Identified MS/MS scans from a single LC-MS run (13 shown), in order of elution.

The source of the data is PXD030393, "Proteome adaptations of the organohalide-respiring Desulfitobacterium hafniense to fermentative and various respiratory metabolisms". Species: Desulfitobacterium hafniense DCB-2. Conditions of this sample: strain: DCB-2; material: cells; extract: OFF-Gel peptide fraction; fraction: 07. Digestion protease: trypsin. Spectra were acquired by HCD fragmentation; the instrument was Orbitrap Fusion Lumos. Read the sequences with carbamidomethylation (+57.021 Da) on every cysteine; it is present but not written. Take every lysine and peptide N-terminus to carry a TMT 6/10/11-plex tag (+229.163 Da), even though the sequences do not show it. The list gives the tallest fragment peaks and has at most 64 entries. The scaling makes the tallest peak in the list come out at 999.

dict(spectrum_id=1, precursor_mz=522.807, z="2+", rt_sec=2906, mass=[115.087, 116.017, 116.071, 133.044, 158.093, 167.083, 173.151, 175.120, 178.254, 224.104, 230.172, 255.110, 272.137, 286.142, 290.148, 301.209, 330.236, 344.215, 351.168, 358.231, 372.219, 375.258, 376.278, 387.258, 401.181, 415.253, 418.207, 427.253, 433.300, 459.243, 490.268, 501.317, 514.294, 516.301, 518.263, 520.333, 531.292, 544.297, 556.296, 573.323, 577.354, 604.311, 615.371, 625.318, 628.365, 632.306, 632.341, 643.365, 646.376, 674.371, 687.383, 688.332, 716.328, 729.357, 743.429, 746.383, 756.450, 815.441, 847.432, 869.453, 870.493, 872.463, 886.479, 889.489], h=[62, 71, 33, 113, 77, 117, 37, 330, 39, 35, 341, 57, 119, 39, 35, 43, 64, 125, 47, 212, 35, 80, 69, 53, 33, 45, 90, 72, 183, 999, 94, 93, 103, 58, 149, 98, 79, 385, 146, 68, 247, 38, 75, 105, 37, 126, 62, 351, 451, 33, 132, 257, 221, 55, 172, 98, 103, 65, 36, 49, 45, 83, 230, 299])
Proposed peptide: QGEVINR (prob. 0.99)
Bonds covered: 6 of 6
What each peak is: 158.093 (y1-NH3), 175.120 (y1), 230.172 (tag ion), 272.137 (y2-NH3), 286.142 (int(GEV)), 330.236 (a1), 358.231 (b1), 387.258 (a2), 415.253 (b2), 501.317 (y4), 514.294 (parent-NH3++), 516.301 (a3), 544.297 (b3), 615.371 (a4), 643.365 (b4), 687.383 (y6), 756.450 (b5), 870.493 (b6)

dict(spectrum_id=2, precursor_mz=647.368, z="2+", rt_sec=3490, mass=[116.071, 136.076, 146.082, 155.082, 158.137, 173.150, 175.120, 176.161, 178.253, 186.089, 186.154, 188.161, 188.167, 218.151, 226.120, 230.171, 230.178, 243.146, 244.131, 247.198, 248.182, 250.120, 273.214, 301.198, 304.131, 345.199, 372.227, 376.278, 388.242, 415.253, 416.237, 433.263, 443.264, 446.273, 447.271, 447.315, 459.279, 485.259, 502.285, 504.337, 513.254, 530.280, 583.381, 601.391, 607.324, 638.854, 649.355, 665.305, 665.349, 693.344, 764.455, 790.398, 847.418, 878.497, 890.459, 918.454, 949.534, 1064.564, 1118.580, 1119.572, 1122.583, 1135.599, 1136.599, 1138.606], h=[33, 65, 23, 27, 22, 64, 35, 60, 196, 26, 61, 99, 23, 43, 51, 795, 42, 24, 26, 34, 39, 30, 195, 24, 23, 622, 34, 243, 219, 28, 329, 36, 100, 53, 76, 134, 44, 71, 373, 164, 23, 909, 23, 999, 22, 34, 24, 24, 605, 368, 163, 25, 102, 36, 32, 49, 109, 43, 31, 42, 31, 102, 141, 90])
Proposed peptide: DANYPGAK (prob. 0.99)
Bonds covered: 7 of 7
What each peak is: 136.076 (imm(Y)), 155.082 (int(PG)), 186.089 (int(AN)), 226.120 (int(PGA)), 230.171 (tag ion), 301.198 (y4++), 345.199 (b1), 376.278 (y1), 388.242 (a2), 416.237 (b2), 447.315 (y2), 502.285 (a3), 504.337 (y3), 513.254 (b3-NH3), 530.280 (b3), 583.381 (y4-H2O), 601.391 (y4), 638.854 (parent-NH3++), 665.349 (a4), 693.344 (b4), 764.455 (y5), 790.398 (b5), 847.418 (b6), 878.497 (y6), 890.459 (a7), 918.454 (b7), 949.534 (y7)

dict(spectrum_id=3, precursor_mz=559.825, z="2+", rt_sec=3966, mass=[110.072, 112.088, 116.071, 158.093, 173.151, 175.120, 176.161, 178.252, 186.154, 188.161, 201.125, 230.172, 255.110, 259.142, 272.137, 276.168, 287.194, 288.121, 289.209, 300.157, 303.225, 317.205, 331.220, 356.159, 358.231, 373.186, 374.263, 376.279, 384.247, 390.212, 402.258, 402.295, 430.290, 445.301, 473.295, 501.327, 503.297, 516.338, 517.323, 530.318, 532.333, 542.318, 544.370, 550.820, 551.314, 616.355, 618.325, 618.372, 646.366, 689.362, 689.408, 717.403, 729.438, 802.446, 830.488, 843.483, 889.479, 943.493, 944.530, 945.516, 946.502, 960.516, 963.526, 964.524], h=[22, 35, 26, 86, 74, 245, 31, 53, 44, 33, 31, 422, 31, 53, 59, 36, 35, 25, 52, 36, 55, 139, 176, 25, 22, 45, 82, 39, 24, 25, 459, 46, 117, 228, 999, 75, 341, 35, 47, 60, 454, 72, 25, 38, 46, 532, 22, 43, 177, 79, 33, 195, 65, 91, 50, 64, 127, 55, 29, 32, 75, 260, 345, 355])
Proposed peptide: SLADINTR (prob. 0.99)
Bonds covered: 7 of 7
What each peak is: 112.088 (imm(R-NH3)), 158.093 (y1-NH3), 175.120 (y1), 230.172 (tag ion), 259.142 (y2-NH3), 276.168 (y2), 289.209 (a1), 300.157 (int(LAD)), 317.205 (b1), 373.186 (y3-NH3), 390.212 (y3), 402.295 (a2), 430.290 (b2), 501.327 (b3), 503.297 (y4), 550.820 (parent-H2O++), 551.314 (parent-NH3++), 616.355 (b4), 618.325 (y5), 689.362 (y6), 729.438 (b5), 802.446 (y7), 843.483 (b6), 944.530 (b7)

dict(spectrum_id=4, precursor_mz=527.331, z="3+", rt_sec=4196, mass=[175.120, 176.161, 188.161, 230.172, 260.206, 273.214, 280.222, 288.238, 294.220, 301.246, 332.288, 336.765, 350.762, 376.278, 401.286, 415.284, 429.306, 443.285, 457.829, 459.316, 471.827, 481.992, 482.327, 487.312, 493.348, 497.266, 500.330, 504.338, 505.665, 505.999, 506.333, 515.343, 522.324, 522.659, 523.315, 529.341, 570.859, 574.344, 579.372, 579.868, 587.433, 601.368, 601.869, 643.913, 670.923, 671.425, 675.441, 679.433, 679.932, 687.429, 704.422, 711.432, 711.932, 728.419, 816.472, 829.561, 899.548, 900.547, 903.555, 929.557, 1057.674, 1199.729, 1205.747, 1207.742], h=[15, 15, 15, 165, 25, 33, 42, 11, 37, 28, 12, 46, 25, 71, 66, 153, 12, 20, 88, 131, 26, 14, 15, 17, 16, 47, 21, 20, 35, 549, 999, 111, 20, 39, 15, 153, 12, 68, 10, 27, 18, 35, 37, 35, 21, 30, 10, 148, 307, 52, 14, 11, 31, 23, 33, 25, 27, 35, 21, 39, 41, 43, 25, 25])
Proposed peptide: KLEIDM(+15.99)K (prob. 0.90)
Bonds covered: 6 of 6
What each peak is: 230.172 (tag ion), 294.220 (b1++), 350.762 (b2++), 376.278 (y1), 415.284 (b3++), 459.316 (y2-CH4SO), 471.827 (b4++), 505.999 (parent-CH4SO+++), 506.333 (parent-CH4SO+++ isotope), 523.315 (y2), 529.341 (b5++), 574.344 (y3-CH4SO), 587.433 (b1), 687.429 (y4-CH4SO), 816.472 (y5-CH4SO), 829.561 (b3), 929.557 (y6-CH4SO), 1057.674 (b5)

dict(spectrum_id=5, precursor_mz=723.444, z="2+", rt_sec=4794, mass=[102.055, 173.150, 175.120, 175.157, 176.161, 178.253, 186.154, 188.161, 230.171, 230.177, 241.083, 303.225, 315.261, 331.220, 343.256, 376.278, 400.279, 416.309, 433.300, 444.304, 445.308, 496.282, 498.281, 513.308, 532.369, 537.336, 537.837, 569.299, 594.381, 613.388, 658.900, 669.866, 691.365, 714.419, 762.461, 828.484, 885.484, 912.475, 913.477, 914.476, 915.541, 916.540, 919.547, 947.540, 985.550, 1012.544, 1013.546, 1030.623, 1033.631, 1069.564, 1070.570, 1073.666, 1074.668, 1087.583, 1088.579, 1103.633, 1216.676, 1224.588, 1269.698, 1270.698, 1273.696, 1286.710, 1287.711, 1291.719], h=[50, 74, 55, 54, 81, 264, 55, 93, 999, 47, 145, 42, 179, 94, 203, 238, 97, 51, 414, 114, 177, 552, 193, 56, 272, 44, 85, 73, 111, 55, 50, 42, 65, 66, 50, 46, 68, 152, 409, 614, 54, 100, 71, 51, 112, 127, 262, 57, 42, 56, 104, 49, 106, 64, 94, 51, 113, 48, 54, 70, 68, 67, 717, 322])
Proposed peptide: IGVNAGSLEK (prob. 0.90)
Bonds covered: 7 of 9
What each peak is: 102.055 (imm(E)), 230.171 (tag ion), 315.261 (a1), 343.256 (b1), 376.278 (y1), 400.279 (b2), 613.388 (b4), 762.461 (y5), 828.484 (b7), 947.540 (y7), 1103.633 (y9)

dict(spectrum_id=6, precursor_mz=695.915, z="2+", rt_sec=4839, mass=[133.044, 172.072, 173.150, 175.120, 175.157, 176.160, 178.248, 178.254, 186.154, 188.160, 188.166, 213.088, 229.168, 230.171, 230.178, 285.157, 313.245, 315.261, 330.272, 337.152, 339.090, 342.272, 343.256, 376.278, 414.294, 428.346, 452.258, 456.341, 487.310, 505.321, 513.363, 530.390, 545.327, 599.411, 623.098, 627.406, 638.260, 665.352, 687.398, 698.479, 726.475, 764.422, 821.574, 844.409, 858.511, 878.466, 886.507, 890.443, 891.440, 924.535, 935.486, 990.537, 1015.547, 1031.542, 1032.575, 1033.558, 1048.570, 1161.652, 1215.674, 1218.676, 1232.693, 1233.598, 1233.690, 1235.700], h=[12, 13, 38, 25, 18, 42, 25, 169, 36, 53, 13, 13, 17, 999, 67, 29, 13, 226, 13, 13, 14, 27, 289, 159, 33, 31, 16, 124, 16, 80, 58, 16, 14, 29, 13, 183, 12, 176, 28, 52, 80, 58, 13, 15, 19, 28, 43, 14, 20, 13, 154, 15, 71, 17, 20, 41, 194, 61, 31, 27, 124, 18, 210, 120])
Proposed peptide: ILGNVCEK (prob. 0.99)
Bonds covered: 7 of 7
What each peak is: 133.044 (imm(C(cam))), 172.072 (int(GN)), 230.171 (tag ion), 285.157 (int(LGN)), 315.261 (a1), 343.256 (b1), 376.278 (y1), 428.346 (a2), 456.341 (b2), 487.310 (y2-H2O), 505.321 (y2), 513.363 (b3), 599.411 (a4), 627.406 (b4), 665.352 (y3), 687.398 (parent-NH3++), 698.479 (a5), 726.475 (b5), 764.422 (y4), 858.511 (a6), 878.466 (y5), 886.507 (b6), 935.486 (y6), 1015.547 (b7), 1031.542 (y7-NH3), 1048.570 (y7)

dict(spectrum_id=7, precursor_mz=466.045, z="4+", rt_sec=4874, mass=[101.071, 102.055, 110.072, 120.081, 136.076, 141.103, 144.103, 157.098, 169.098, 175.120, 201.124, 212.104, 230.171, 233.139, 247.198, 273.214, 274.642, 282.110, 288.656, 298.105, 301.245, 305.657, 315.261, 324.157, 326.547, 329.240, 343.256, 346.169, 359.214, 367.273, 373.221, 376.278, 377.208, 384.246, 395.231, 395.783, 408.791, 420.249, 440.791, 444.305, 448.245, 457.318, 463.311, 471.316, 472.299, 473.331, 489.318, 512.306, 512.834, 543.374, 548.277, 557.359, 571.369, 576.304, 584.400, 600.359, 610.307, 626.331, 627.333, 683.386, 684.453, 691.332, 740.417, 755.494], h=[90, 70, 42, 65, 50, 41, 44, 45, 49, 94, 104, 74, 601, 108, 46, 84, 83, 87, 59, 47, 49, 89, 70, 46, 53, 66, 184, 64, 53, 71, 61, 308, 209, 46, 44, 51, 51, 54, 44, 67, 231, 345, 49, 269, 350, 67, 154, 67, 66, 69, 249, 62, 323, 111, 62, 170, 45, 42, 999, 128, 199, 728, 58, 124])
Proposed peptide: IEVLAEPM(+15.99)KK (prob. 0.99)
Bonds covered: 9 of 9
What each peak is: 102.055 (imm(E)), 230.171 (tag ion), 315.261 (a1), 326.547 (y4+++), 343.256 (b1), 367.273 (y2++), 376.278 (y1), 408.791 (y3-CH4SO++), 440.791 (y3++), 444.305 (a2), 457.318 (y4-CH4SO++), 472.299 (b2), 489.318 (y4++), 543.374 (a3), 571.369 (b3), 684.453 (b4), 755.494 (b5)

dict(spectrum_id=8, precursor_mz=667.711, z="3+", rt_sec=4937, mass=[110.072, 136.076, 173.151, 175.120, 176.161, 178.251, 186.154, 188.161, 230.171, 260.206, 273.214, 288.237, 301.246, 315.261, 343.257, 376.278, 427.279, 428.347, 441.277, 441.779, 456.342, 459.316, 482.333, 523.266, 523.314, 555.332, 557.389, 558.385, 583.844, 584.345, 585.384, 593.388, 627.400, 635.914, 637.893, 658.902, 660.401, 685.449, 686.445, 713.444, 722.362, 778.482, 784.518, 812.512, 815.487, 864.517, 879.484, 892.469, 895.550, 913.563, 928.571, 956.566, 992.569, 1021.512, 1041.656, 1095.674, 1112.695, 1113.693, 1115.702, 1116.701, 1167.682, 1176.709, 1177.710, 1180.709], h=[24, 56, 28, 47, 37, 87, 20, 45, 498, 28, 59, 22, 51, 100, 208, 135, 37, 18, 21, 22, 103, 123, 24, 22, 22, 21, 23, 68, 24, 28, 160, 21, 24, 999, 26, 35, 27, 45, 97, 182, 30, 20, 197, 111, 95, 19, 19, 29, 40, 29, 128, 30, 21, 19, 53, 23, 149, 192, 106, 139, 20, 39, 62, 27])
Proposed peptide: LRPVGEVEGLAQAGYGR (prob. 0.90)
Bonds covered: 8 of 16
What each peak is: 136.076 (imm(Y)), 175.120 (y1), 230.171 (tag ion), 315.261 (a1), 343.257 (b1), 441.277 (b6++), 441.779 (b6++ isotope), 482.333 (b2-NH3), 523.266 (y5), 555.332 (b8++), 583.844 (b9++), 584.345 (b9++ isotope), 722.362 (y7), 864.517 (b6-NH3), 892.469 (y9), 1021.512 (y10)

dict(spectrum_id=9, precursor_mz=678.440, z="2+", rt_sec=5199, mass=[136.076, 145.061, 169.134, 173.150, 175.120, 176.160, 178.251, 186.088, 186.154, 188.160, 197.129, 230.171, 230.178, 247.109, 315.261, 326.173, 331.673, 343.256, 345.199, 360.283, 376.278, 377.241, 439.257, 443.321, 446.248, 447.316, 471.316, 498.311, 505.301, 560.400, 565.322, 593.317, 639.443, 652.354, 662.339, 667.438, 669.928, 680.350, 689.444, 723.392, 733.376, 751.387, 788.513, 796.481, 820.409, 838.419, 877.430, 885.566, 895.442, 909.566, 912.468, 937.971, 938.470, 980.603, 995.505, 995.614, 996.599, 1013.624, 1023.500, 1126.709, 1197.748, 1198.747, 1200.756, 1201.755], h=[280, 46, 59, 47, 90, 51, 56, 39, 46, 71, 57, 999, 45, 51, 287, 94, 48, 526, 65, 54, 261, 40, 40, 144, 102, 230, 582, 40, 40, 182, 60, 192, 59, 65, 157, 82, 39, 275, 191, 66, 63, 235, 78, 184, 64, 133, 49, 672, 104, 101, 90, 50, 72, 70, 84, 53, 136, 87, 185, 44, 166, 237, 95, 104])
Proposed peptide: LQPVELAK (prob. 0.99)
Bonds covered: 7 of 7
What each peak is: 169.134 (int(PV-CO)), 197.129 (int(PV)), 230.171 (tag ion), 315.261 (a1), 326.173 (int(PVE)), 343.256 (b1), 376.278 (y1), 439.257 (int(PVEL)), 443.321 (a2), 447.316 (y2), 471.316 (b2), 498.311 (y7-H2O++), 560.400 (y3), 639.443 (a4), 667.438 (b4), 669.928 (parent-NH3++), 689.444 (y4), 788.513 (y5), 796.481 (b5), 885.566 (y6), 909.566 (b6), 980.603 (b7), 995.614 (y7-H2O), 996.599 (y7-NH3), 1013.624 (y7)

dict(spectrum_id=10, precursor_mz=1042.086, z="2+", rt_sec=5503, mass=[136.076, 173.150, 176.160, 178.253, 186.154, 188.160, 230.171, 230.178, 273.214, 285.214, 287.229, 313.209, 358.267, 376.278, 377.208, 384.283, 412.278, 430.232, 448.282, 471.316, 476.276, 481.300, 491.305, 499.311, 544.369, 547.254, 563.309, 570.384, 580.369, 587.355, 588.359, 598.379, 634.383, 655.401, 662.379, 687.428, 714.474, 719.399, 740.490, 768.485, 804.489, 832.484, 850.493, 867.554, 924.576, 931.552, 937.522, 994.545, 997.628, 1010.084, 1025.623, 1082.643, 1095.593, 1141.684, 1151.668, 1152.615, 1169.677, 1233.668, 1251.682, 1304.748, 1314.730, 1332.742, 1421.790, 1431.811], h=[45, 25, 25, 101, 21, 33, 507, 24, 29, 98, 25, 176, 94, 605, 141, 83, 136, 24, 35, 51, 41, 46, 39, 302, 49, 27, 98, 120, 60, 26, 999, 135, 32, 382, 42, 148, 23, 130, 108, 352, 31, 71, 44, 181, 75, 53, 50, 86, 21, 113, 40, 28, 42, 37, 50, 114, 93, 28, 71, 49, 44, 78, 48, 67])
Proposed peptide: M(+15.99)VSVGIVGTGSYVPDK (prob. 0.99)
Bonds covered: 15 of 15
What each peak is: 136.076 (imm(Y)), 230.171 (tag ion), 358.267 (y1-H2O), 376.278 (y1), 377.208 (b1), 412.278 (b2-CH4SO), 448.282 (a2), 476.276 (b2), 491.305 (y2), 499.311 (b3-CH4SO), 563.309 (b3), 588.359 (y3), 598.379 (b4-CH4SO), 634.383 (a4), 655.401 (b5-CH4SO), 662.379 (b4), 687.428 (y4), 719.399 (b5), 768.485 (b6-CH4SO), 804.489 (a6), 832.484 (b6), 850.493 (y5), 867.554 (b7-CH4SO), 924.576 (b8-CH4SO), 931.552 (b7), 937.522 (y6), 994.545 (y7), 1010.084 (parent-CH4SO++), 1025.623 (b9-CH4SO), 1082.643 (b10-CH4SO), 1095.593 (y8), 1152.615 (y9), 1169.677 (b11-CH4SO), 1233.668 (b11), 1251.682 (y10), 1332.742 (b12-CH4SO), 1421.790 (y12), 1431.811 (b13-CH4SO)

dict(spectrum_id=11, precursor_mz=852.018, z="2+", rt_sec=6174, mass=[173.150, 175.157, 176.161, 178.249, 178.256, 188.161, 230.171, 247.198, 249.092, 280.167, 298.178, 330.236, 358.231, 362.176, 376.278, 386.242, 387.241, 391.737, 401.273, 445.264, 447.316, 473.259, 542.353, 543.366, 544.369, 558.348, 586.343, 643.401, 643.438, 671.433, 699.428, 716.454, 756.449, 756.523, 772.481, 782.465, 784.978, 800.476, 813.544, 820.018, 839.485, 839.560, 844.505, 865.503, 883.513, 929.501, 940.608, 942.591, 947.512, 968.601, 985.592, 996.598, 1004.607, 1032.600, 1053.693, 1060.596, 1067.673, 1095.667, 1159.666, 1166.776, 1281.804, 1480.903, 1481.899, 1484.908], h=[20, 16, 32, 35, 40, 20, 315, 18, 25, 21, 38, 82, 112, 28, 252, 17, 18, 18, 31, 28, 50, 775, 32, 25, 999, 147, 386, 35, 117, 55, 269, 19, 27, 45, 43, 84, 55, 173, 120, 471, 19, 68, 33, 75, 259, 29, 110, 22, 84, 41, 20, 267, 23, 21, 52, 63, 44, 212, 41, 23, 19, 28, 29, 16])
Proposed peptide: QDIITM(+15.99)LVPAK (prob. 0.99)
Bonds covered: 10 of 10
What each peak is: 230.171 (tag ion), 249.092 (int(TM(+15.99))), 330.236 (a1), 358.231 (b1), 362.176 (int(ITM(+15.99))), 376.278 (y1), 445.264 (a2), 447.316 (y2), 473.259 (b2), 544.369 (y3), 558.348 (a3), 586.343 (b3), 643.438 (y4), 671.433 (a4), 699.428 (b4), 756.523 (y5), 772.481 (a5), 782.465 (b5-H2O), 800.476 (b5), 820.018 (parent-CH4SO++), 839.560 (y6-CH4SO), 883.513 (b6-CH4SO), 929.501 (b6-H2O), 940.608 (y7-CH4SO), 947.512 (b6), 996.598 (b7-CH4SO), 1004.607 (y7), 1032.600 (a7), 1053.693 (y8-CH4SO), 1060.596 (b7), 1095.667 (b8-CH4SO), 1159.666 (b8), 1166.776 (y9-CH4SO), 1281.804 (y10-CH4SO)

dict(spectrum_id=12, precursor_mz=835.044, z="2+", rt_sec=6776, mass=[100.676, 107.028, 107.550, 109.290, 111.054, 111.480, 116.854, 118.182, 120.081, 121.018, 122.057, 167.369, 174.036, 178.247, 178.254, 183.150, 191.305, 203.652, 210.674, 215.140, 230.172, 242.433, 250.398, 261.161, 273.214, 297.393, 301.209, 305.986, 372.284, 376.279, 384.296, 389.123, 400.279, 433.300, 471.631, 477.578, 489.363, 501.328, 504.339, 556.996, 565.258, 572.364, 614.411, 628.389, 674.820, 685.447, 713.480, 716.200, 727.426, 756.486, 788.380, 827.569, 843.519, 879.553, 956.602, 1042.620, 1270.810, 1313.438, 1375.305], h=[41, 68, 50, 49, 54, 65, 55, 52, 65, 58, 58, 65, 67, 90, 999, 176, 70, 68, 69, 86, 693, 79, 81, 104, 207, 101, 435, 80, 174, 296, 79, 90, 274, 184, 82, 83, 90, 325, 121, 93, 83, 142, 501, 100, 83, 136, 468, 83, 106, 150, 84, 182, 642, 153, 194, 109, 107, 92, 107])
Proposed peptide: AVTLVIPELAGK (prob. 0.99)
Bonds covered: 9 of 11
What each peak is: 215.140 (int(TL)), 230.172 (tag ion), 273.214 (a1), 301.209 (b1), 372.284 (a2), 376.279 (y1), 400.279 (b2), 433.300 (y2), 501.328 (b3), 504.339 (y3), 614.411 (b4), 713.480 (b5), 843.519 (y6), 956.602 (y7)

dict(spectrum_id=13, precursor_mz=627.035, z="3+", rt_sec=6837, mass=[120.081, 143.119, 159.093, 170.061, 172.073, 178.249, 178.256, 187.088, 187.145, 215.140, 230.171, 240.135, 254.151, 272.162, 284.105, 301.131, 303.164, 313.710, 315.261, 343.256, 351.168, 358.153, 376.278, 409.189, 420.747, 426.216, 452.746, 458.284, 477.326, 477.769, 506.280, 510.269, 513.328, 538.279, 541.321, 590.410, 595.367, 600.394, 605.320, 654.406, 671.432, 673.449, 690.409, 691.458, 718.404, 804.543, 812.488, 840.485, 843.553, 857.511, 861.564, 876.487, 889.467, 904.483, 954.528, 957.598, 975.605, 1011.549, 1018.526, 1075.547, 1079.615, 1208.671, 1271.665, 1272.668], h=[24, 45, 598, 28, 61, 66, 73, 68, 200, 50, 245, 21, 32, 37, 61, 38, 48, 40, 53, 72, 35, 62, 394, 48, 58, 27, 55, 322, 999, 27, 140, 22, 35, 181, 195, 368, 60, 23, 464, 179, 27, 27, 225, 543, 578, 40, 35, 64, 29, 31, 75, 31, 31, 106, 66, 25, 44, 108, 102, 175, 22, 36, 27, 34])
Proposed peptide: IDM(+15.99)IWNGLTITK (prob. 0.99)
Bonds covered: 11 of 11
What each peak is: 159.093 (imm(W)), 172.073 (int(NG)), 187.145 (int(LT-CO)), 215.140 (int(LT)), 230.171 (tag ion), 254.151 (int(GLT-H2O)), 272.162 (int(GLT)), 301.131 (int(WN)), 315.261 (a1), 343.256 (b1), 358.153 (int(WNG)), 376.278 (y1), 458.284 (b2), 477.326 (y2), 541.321 (b3-CH4SO), 590.410 (y3), 605.320 (b3), 654.406 (b4-CH4SO), 673.449 (y4-H2O), 690.409 (a4), 691.458 (y4), 718.404 (b4), 804.543 (y5), 840.485 (b5-CH4SO), 843.553 (y6-H2O), 861.564 (y6), 876.487 (a5), 904.483 (b5), 954.528 (b6-CH4SO), 957.598 (y7-H2O), 975.605 (y7), 1011.549 (b7-CH4SO), 1018.526 (b6), 1075.547 (b7), 1271.665 (b9-H2O), 1272.668 (b9-H2O isotope)